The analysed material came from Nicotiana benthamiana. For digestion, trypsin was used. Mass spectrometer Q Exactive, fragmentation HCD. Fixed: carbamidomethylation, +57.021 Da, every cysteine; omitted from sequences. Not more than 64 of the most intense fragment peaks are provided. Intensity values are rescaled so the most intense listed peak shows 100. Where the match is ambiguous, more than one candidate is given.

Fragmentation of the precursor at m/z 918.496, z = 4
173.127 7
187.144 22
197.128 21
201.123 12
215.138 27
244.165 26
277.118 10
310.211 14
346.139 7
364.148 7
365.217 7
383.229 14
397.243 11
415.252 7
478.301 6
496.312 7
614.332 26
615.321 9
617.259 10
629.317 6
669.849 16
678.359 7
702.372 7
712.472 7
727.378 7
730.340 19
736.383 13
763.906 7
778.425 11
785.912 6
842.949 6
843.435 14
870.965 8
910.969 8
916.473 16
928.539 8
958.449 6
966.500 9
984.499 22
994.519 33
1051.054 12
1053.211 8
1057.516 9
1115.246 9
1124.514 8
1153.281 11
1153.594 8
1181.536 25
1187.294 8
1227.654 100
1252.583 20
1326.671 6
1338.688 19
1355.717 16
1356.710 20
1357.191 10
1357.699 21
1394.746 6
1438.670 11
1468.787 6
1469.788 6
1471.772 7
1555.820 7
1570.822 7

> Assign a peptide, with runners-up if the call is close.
{"ITLSVTQSKPETGEVIGVFESIQPSDTDLGAKVPK": 0.90}

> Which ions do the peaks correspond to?
244.165 y(2), 712.472 y(7), 928.539 y(9), 1227.654 y(12), 614.332 y(12)^2, 1355.717 y(13), 678.359 y(13)^2, 1468.787 y(14), 1555.820 y(15), 778.425 y(15)^2, 842.949 y(16)^2, 916.473 y(17)^2, 994.519 y(19)^2, 1051.054 y(20)^2, 1357.191 y(26)^2, 1053.211 y(30)^3, 1115.246 y(32)^3, 215.138 b(2), 415.252 b(4), 1471.772 b(14), 736.383 b(14)^2, 1570.822 b(15), 785.912 b(15)^2, 870.965 b(17)^2, 1338.688 y(13)-17, 669.849 y(13)-17^2, 197.128 b(2)-18, 310.211 b(3)-18, 397.243 b(4)-18, 496.312 b(5)-18, 727.378 b(14)-18^2, 187.144 a(2), 173.127 int. LS-28, 201.123 int. LS, 277.118 int. FE, 346.139 int. FES-18, 364.148 int. FES, 1356.710 y(13) M+1, 1357.699 y(26)^2 M+1, 1469.788 y(14) M+1

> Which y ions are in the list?
y2, y7, y9, y12, y13, y14, y15, y16, y17, y19, y20, y26, y30 and y32.

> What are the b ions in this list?
b2, b4, b14, b15 and b17.